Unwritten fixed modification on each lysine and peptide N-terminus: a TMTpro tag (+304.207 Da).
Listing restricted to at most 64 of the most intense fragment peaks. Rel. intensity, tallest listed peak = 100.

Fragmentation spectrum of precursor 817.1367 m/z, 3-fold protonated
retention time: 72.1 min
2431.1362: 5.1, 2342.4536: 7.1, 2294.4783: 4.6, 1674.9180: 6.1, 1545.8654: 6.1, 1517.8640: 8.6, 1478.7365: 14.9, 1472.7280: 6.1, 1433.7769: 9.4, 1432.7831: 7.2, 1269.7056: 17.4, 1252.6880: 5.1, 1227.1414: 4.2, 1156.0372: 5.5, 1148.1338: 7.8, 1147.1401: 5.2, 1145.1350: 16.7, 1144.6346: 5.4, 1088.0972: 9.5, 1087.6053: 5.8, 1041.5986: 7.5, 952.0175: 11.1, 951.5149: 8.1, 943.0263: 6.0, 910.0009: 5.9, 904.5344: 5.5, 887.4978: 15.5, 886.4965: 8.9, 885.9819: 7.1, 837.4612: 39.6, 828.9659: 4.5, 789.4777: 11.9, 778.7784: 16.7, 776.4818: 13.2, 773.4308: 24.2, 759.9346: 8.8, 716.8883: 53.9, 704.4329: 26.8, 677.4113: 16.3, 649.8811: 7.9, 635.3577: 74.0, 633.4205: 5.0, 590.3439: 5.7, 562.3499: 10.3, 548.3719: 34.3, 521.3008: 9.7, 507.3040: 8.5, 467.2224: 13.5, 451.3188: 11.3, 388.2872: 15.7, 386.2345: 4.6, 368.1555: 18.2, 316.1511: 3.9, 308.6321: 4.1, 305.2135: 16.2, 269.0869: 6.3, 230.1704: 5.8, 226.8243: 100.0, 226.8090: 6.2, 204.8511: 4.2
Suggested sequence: GRPTPVELDYIQVEKP
Estimated probability: 90%
Other candidates: none
PTMs: only the fixed ones | Chemical formula: C99[13C]14H183N23[15N]4O32 | Monoisotopic mass: 2448.3874 Da | Precursor mass error: +0.4 ppm | Share of listed intensity explained: 48% | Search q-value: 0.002 | Measured neutral mass: 2448.388 Da | Order taken from the database: G1-E7, L8-D9, K15-P16
Peak identities: 548.3719 y2; 677.4113 y3; 776.4818 y4; 904.5344 y5; 1041.5986 b7; 521.3008 b7^2+; 1269.7056 b9; 635.3577 b9^2+; 1432.7831 b10; 716.8883 b10^2+; 1545.8654 b11; 773.4308 b11^2+; 837.4612 b12^2+; 951.5149 b14^2+; 1252.6880 b9-NH3; 1517.8640 a11; 562.3499 EK internal; 789.4777 QVEK internal; 305.2135 whole tag; 952.0175 b14^2+ isotope; 1433.7769 b10 isotope

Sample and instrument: For digestion, trypsin was used. The spectra were recorded on Orbitrap Fusion Lumos.